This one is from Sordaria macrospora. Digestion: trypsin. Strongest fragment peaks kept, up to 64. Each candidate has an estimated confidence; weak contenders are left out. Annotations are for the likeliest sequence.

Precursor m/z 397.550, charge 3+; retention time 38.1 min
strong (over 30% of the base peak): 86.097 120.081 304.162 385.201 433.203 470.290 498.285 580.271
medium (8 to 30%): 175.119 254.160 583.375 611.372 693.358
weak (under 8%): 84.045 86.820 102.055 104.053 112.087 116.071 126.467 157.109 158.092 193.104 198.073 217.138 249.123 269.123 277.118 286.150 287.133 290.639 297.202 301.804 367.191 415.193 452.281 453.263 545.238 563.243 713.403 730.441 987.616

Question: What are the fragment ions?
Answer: 175.119 -> y(1); 304.162 -> y(2); 433.203 -> y(3); 580.271 -> y(4); 290.639 -> y(4)++; 693.358 -> y(5); 254.160 -> b(2); 385.201 -> b(3); 193.104 -> b(3)++; 498.285 -> b(4); 611.372 -> b(5); 157.109 -> y(1)-H2O; 158.092 -> y(1)-NH3; 286.150 -> y(2)-H2O; 287.133 -> y(2)-NH3; 415.193 -> y(3)-H2O; 563.243 -> y(4)-NH3; 367.191 -> b(3)-H2O; 470.290 -> a(4); 583.375 -> a(5); 249.123 -> int. FE-CO; 277.118 -> int. FE; 84.045 -> imm. E-H2O; 86.097 -> imm. L/I; 102.055 -> imm. E; 104.053 -> imm. M; 112.087 -> imm. R-NH3; 120.081 -> imm. F

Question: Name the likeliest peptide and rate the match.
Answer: RPMLIFEER - confident, 99%

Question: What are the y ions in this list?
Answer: y1, y2, y3, y4 and y5.

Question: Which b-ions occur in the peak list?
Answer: b2, b3, b4 and b5.